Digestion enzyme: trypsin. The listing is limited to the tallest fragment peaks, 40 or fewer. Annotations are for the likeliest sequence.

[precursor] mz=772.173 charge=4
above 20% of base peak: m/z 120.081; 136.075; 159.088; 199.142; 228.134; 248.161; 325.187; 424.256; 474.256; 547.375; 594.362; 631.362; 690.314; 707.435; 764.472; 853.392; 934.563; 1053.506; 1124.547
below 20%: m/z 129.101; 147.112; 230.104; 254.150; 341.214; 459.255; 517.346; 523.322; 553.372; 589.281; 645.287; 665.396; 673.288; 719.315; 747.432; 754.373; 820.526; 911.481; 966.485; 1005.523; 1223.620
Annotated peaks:
147.112	y1 +K
248.161	y2 +T
474.256	y4 +PE
589.281	y5 +D
853.392	y7 +YT
966.485	y8 +L
1053.506	y9 +S
1124.547	y10 +A
1223.620	y11 +V
228.134	b2 +LN
341.214	b3 +I
665.396	b6 +PIN
764.472	b7 +V
934.563	b9 +VA
129.101	y1-18
747.432	b7-17
199.142	internal VV
325.187	internal NIP
424.256	internal PINV
523.322	internal PINVV
594.362	internal PINVVA
136.075	Imm-Y
Leading candidate: LNIPINVVALINDTTGTLVASLYTDPETK (confidence 0.99)
Molecular formula: C138H229N33O46; Cleavages seen: 14 of 28; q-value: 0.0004; Stretches of unproven order: L1-N2, P4-N6, V8-A9, L10-L18, Y23-T24, P26-E27